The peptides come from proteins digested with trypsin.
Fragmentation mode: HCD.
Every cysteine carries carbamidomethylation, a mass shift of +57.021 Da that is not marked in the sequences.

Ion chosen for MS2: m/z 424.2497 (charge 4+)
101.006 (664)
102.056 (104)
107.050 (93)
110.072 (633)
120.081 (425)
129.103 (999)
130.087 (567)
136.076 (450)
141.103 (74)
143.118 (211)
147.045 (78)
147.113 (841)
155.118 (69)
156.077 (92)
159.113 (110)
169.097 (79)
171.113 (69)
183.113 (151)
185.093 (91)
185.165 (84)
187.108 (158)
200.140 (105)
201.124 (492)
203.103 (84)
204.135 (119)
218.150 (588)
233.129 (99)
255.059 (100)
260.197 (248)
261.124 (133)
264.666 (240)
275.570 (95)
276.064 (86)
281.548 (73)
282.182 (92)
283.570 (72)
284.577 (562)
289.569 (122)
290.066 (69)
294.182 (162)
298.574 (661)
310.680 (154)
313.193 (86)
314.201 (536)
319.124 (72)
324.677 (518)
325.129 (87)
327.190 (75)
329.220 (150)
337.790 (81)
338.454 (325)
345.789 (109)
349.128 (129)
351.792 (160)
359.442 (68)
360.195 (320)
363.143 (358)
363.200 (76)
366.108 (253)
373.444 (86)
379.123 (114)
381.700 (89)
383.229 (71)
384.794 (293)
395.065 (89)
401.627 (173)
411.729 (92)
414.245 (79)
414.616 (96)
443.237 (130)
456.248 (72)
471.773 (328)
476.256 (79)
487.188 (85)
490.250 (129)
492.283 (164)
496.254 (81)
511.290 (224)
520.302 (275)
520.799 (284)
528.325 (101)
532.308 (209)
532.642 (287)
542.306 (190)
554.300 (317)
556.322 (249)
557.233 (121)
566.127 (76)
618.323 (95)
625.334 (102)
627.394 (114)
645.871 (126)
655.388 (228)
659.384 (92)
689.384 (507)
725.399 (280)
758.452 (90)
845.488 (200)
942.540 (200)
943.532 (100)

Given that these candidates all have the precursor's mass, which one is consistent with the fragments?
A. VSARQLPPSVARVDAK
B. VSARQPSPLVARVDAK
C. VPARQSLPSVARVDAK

It's A: VSARQLPPSVARVDAK. Matched b and y ion counts: 13 for A, 8 for B and 8 for C.

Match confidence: 99%
Fragment ions:
* 147.11 = y1
* 218.15 = y2
* 659.38 = y6
* 758.45 = y7
* 845.49 = y8
* 942.54 = y9
* 471.77 = y9++
* 520.30 = y10++
* 532.31 = y15+++
* 187.11 = b2
* 414.25 = b4
* 542.31 = b5
* 655.39 = b6
* 129.10 = y1-H2O
* 130.09 = y1-NH3
* 200.14 = y2-H2O
* 201.12 = y2-NH3
* 511.29 = y10-H2O++
* 169.10 = b2-H2O
* 159.11 = a2
* 627.39 = a6
* 443.24 = internal-SARQ
* 520.80 = y10++ isotope
* 532.64 = y15+++ isotope